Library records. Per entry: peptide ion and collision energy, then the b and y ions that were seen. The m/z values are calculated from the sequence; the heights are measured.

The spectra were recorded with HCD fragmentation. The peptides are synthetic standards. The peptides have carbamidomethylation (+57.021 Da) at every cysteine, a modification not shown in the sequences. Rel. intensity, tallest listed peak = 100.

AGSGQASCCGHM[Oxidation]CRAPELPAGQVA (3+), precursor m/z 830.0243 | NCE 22
m/z: 1150.475 Int.: 100 b22(2+), m/z: 973.890 Int.: 51 b18(2+), m/z: 189.123 Int.: 22 y2, m/z: 1057.935 Int.: 21 b20(2+), m/z: 542.293 Int.: 13 y6, m/z: 1086.446 Int.: 13 b21(2+)
m/z: 917.348 Int.: 6 b17(2+), m/z: 1008.929 Int.: 5 y18(2+), m/z: 1044.448 Int.: 5 y19(2+), m/z: 804.300 Int.: 2 b15(2+), m/z: 374.203 Int.: 2 y4, m/z: 965.413 Int.: 2 y17(2+)

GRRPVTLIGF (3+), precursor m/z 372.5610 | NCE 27
m/z: 475.798 Int.: 100 b9(2+), m/z: 390.746 Int.: 94 b7(2+), m/z: 166.086 Int.: 87 y1, m/z: 447.288 Int.: 53 b8(2+), m/z: 223.108 Int.: 42 y2, m/z: 334.204 Int.: 27 b6(2+)
m/z: 780.484 Int.: 12 b7, m/z: 467.284 Int.: 2 b4

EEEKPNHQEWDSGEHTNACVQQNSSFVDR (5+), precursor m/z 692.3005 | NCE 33
m/z: 623.315 Int.: 100 y5, m/z: 710.347 Int.: 94 y6, m/z: 536.283 Int.: 82 y4, m/z: 706.963 Int.: 78 b18(3+), m/z: 824.390 Int.: 67 y7, m/z: 175.119 Int.: 64 y1
m/z: 389.214 Int.: 57 y3, m/z: 683.284 Int.: 43 b17(3+), m/z: 760.307 Int.: 30 b19(3+), m/z: 290.146 Int.: 29 y2, m/z: 952.448 Int.: 25 y8, m/z: 561.247 Int.: 20 b9(2+)
m/z: 259.092 Int.: 17 b2, m/z: 645.270 Int.: 16 b16(3+), m/z: 496.725 Int.: 15 b8(2+), m/z: 1139.956 Int.: 14 b19(2+), m/z: 711.800 Int.: 13 b11(2+), m/z: 1059.941 Int.: 12 b18(2+)
m/z: 864.385 Int.: 10 b7, m/z: 654.286 Int.: 9 b10(2+), m/z: 848.348 Int.: 7 b14(2+), m/z: 793.329 Int.: 7 b20(3+), m/z: 1189.491 Int.: 6 b20(2+), m/z: 865.370 Int.: 6 y22(3+)
m/z: 268.645 Int.: 6 y4(2+), m/z: 516.230 Int.: 6 b4, m/z: 388.135 Int.: 6 b3, m/z: 432.696 Int.: 6 b7(2+), m/z: 916.877 Int.: 6 b15(2+), m/z: 1024.422 Int.: 5 b17(2+)
m/z: 1253.520 Int.: 4 b21(2+), m/z: 611.587 Int.: 4 b15(3+), m/z: 727.326 Int.: 4 b6, m/z: 631.283 Int.: 3 y16(3+), m/z: 195.111 Int.: 2 y3(2+)

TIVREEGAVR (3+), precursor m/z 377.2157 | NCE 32
m/z: 458.254 Int.: 100 y8(2+), m/z: 514.796 Int.: 20 y9(2+), m/z: 175.119 Int.: 16 y1, m/z: 660.331 Int.: 9 y6, m/z: 402.246 Int.: 7 y4, m/z: 408.720 Int.: 7 y7(2+)
m/z: 531.289 Int.: 4 y5, m/z: 215.139 Int.: 3 b2, m/z: 274.187 Int.: 2 y2, m/z: 428.730 Int.: 1 b8(2+), m/z: 345.224 Int.: 1 y3, m/z: 599.351 Int.: 1 b5
m/z: 470.309 Int.: 1 b4, m/z: 728.394 Int.: 1 b6, m/z: 856.452 Int.: 1 b8, m/z: 235.658 Int.: 1 b4(2+), m/z: 173.116 Int.: 1 y3(2+)

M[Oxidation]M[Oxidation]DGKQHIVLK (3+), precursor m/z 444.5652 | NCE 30
m/z: 147.113 Int.: 100 y1, m/z: 519.309 Int.: 83 y9(2+), m/z: 359.265 Int.: 54 y3, m/z: 260.197 Int.: 53 y2, m/z: 461.795 Int.: 47 y8(2+), m/z: 472.349 Int.: 42 y4
m/z: 487.215 Int.: 41 b8(2+), m/z: 536.749 Int.: 35 b9(2+), m/z: 430.673 Int.: 35 b7(2+), m/z: 609.408 Int.: 30 y5, m/z: 305.208 Int.: 22 y5(2+), m/z: 592.826 Int.: 22 y10(2+)
m/z: 295.078 Int.: 19 b2, m/z: 737.467 Int.: 16 y6, m/z: 860.339 Int.: 10 b7, m/z: 410.105 Int.: 4 b3, m/z: 595.221 Int.: 4 b5, m/z: 369.237 Int.: 3 y6(2+)
m/z: 433.285 Int.: 3 y7(2+)

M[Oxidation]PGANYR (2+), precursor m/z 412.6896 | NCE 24
m/z: 580.284 Int.: 100 y5, m/z: 339.172 Int.: 67 y6(2+), m/z: 677.337 Int.: 65 y6, m/z: 245.095 Int.: 24 b2, m/z: 523.262 Int.: 23 y4, m/z: 452.225 Int.: 21 y3
m/z: 338.182 Int.: 18 y2, m/z: 175.119 Int.: 7 y1, m/z: 302.117 Int.: 5 b3, m/z: 373.154 Int.: 3 b4, m/z: 487.197 Int.: 1 b5, m/z: 650.260 Int.: 1 b6
m/z: 262.135 Int.: 1 y4(2+), m/z: 290.646 Int.: 1 y5(2+)

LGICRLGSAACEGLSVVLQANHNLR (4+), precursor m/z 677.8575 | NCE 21
m/z: 775.426 Int.: 100 y14(2+), m/z: 855.441 Int.: 100 y15(2+), m/z: 710.905 Int.: 95 y13(2+), m/z: 865.780 Int.: 53 y24(3+), m/z: 625.852 Int.: 40 y11(2+), m/z: 580.289 Int.: 40 b11(2+)
m/z: 570.630 Int.: 38 y15(3+), m/z: 846.772 Int.: 38 y23(3+), m/z: 809.078 Int.: 37 y22(3+), m/z: 890.960 Int.: 36 y16(2+), m/z: 582.336 Int.: 32 y10(2+), m/z: 729.863 Int.: 31 b14(2+)
m/z: 171.113 Int.: 27 b2, m/z: 644.810 Int.: 26 b12(2+), m/z: 500.274 Int.: 25 b10(2+), m/z: 928.503 Int.: 24 b9, m/z: 773.379 Int.: 20 b15(2+), m/z: 594.309 Int.: 19 y16(3+)
m/z: 532.802 Int.: 19 y9(2+), m/z: 464.755 Int.: 18 b9(2+), m/z: 600.329 Int.: 13 b5, m/z: 175.119 Int.: 13 y1

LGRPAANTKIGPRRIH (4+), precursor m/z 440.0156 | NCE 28
m/z: 548.657 Int.: 100 y15(3+), m/z: 424.764 Int.: 43 y7(2+), m/z: 539.336 Int.: 38 y9(2+), m/z: 488.812 Int.: 28 y8(2+), m/z: 425.262 Int.: 23 y3, m/z: 596.357 Int.: 21 y10(2+)
m/z: 566.341 Int.: 17 b6, m/z: 156.077 Int.: 16 y1, m/z: 495.304 Int.: 14 b5, m/z: 680.384 Int.: 10 b7, m/z: 477.616 Int.: 10 y13(3+), m/z: 359.893 Int.: 9 y9(3+)
m/z: 283.674 Int.: 7 b6(2+), m/z: 368.222 Int.: 7 y6(2+), m/z: 397.907 Int.: 7 y10(3+), m/z: 340.696 Int.: 7 b7(2+), m/z: 327.214 Int.: 5 b3, m/z: 529.650 Int.: 5 y14(3+)
m/z: 631.876 Int.: 4 y11(2+), m/z: 248.156 Int.: 4 b5(2+), m/z: 496.967 Int.: 4 b14(3+), m/z: 534.662 Int.: 4 b15(3+), m/z: 715.921 Int.: 4 y13(2+), m/z: 421.586 Int.: 4 y11(3+)
m/z: 391.219 Int.: 3 b8(2+), m/z: 781.432 Int.: 3 b8, m/z: 667.394 Int.: 2 y12(2+), m/z: 424.267 Int.: 2 b4, m/z: 171.113 Int.: 2 b2, m/z: 588.846 Int.: 1 b12(2+)
m/z: 455.267 Int.: 1 b9(2+), m/z: 511.809 Int.: 1 b10(2+), m/z: 326.210 Int.: 1 y8(3+), m/z: 392.900 Int.: 1 b12(3+), m/z: 269.161 Int.: 1 y2, m/z: 339.712 Int.: 1 y5(2+)

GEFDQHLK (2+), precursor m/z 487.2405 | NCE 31
m/z: 394.208 Int.: 100 y6(2+), m/z: 787.410 Int.: 88 y6, m/z: 187.071 Int.: 66 b2, m/z: 640.341 Int.: 58 y5, m/z: 147.113 Int.: 52 y1, m/z: 525.314 Int.: 24 y4
m/z: 260.197 Int.: 22 y2, m/z: 397.256 Int.: 20 y3, m/z: 827.368 Int.: 9 b7, m/z: 458.730 Int.: 9 y7(2+), m/z: 714.284 Int.: 6 b6, m/z: 334.140 Int.: 3 b3

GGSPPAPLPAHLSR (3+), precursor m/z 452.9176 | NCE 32
m/z: 680.384 Int.: 100 y6, m/z: 340.696 Int.: 68 y6(2+), m/z: 445.764 Int.: 45 y8(2+), m/z: 890.521 Int.: 32 y8, m/z: 256.651 Int.: 18 y4(2+), m/z: 529.809 Int.: 18 y10(2+)
m/z: 375.235 Int.: 18 y3, m/z: 578.335 Int.: 18 y11(2+), m/z: 481.283 Int.: 17 y9(2+), m/z: 512.294 Int.: 17 y4, m/z: 583.331 Int.: 11 y5, m/z: 175.119 Int.: 8 y1
m/z: 397.238 Int.: 7 y7(2+), m/z: 793.468 Int.: 7 y7, m/z: 202.082 Int.: 7 b3, m/z: 262.151 Int.: 6 y2, m/z: 961.558 Int.: 6 y9, m/z: 1058.611 Int.: 4 y10
m/z: 292.169 Int.: 2 y5(2+), m/z: 115.050 Int.: 2 b2, m/z: 299.135 Int.: 1 b4, m/z: 677.362 Int.: 1 b8, m/z: 467.225 Int.: 1 b6, m/z: 650.362 Int.: 1 y13(2+)

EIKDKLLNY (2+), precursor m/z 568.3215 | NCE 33
m/z: 893.509 Int.: 100 y7, m/z: 296.124 Int.: 95 y2, m/z: 182.081 Int.: 93 y1, m/z: 765.414 Int.: 62 y6, m/z: 447.258 Int.: 55 y7(2+), m/z: 477.785 Int.: 51 b8(2+)
m/z: 840.519 Int.: 27 b7, m/z: 727.435 Int.: 26 b6, m/z: 650.387 Int.: 23 y5, m/z: 503.800 Int.: 18 y8(2+), m/z: 243.134 Int.: 17 b2, m/z: 486.256 Int.: 16 b4
m/z: 614.351 Int.: 12 b5, m/z: 409.208 Int.: 12 y3, m/z: 954.562 Int.: 10 b8, m/z: 522.292 Int.: 5 y4, m/z: 371.229 Int.: 5 b3, m/z: 325.697 Int.: 3 y5(2+)

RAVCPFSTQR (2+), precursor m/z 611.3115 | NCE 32
m/z: 175.119 Int.: 100 y1, m/z: 1065.515 Int.: 78 y9, m/z: 487.245 Int.: 58 b4, m/z: 735.378 Int.: 57 y6, m/z: 1047.504 Int.: 50 b9, m/z: 731.366 Int.: 46 b6
m/z: 818.398 Int.: 42 b7, m/z: 895.409 Int.: 37 y7, m/z: 994.477 Int.: 35 y8, m/z: 919.445 Int.: 33 b8, m/z: 327.214 Int.: 15 b3, m/z: 448.208 Int.: 11 y7(2+)
m/z: 409.703 Int.: 9 b7(2+), m/z: 366.187 Int.: 8 b6(2+), m/z: 491.257 Int.: 8 y4, m/z: 228.146 Int.: 8 b2, m/z: 292.652 Int.: 7 b5(2+), m/z: 303.178 Int.: 7 y2
m/z: 368.193 Int.: 3 y6(2+), m/z: 404.225 Int.: 3 y3, m/z: 584.297 Int.: 3 b5